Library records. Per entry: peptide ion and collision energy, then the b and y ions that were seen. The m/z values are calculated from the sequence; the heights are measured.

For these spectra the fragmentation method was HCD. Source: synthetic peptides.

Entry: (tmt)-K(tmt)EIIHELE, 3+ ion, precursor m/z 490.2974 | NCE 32
148.06|110 [y1]
261.14|120 [y2]
358.74|100 [b2 2+]
415.28|270 [b3 2+]
471.82|999 [b4 2+]
527.25|10 [y4]
540.35|719 [b5 2+]
604.87|410 [b6 2+]
661.42|10 [b7 2+]
716.47|10 [b2]
829.55|20 [b3]
942.64|40 [b4]

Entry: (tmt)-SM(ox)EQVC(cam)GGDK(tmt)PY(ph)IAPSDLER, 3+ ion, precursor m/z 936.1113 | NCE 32
175.12|270 [y1]
304.16|40 [y2]
317.20|80 [b1]
417.25|450 [y3]
532.27|40 [y4]
593.28|60 [b3]
620.78|50 [y10 2+]
716.36|190 [y6]
721.34|70 [b4]
783.89|440 [b10 2+]
787.39|110 [y7]
799.41|999 [y11 2+]
820.41|70 [b5]
856.93|50 [y12 2+]
885.44|50 [y13 2+]
900.48|60 [y8]
913.95|70 [y14 2+]
953.93|50 [b12 2+]
993.96|30 [y15 2+]
1010.47|40 [b13 2+]
1043.50|50 [y16 2+]
1045.99|110 [b14 2+]
1195.54|90 [b17 2+]
1209.51|210 [b9]
1240.56|350 [y10]
1316.61|60 [b19 2+]

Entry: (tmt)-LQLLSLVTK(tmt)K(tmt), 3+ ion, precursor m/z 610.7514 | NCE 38
343.25|999 [b1]
367.27|130 [y2 2+]
376.28|608 [y1]
417.79|391 [y3 2+]
467.33|391 [y4 2+]
471.31|825 [b2]
523.87|304 [y5 2+]
567.39|782 [y6 2+]
584.40|652 [b3]
623.93|782 [y7 2+]
680.47|608 [y8 2+]
697.48|391 [b4]
727.99|261 [b9 2+]
733.53|174 [y2]
744.50|956 [y9 2+]
784.51|348 [b5]
834.58|478 [y3]
897.60|217 [b6]
933.65|217 [y4]
996.67|130 [b7]
1046.73|87 [y5]
1097.71|43 [b8]
1133.77|174 [y6]
1246.85|87 [y7]

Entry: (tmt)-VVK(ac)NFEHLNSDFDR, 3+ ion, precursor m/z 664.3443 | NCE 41
175.12|999 [y1]
290.15|50 [y2]
299.71|150 [b3 2+]
329.24|539 [b1]
356.73|90 [b4 2+]
428.31|599 [b2]
430.27|140 [b5 2+]
437.21|659 [y3]
502.23|60 [y8 2+]
552.24|60 [y4]
563.32|130 [b7 2+]
598.41|549 [b3]
639.27|130 [y5]
712.46|819 [b4]
753.32|460 [y6]
777.91|20 [b11 2+]
859.52|230 [b5]
866.40|420 [y7]
988.57|310 [b6]
1003.46|160 [y8]
1132.50|50 [y9]
1393.61|20 [y11]

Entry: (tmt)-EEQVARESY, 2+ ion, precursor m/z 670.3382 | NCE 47
182.08|160 [y1]
359.21|260 [b1]
471.76|50 [b6 2+]
488.26|480 [b2]
554.26|40 [y4]
616.31|999 [b3]
625.29|60 [y5]
715.38|320 [b4]
724.36|30 [y6]
786.42|160 [b5]
852.42|90 [y7]
981.46|90 [y8]

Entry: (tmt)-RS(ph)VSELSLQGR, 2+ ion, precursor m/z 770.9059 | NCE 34
175.12|849 [y1]
232.14|410 [y2]
360.20|170 [y3]
386.27|999 [b1]
473.28|120 [y4]
560.32|220 [y5]
673.40|440 [y6]
802.44|120 [y7]
889.47|310 [y8]
988.54|370 [y9]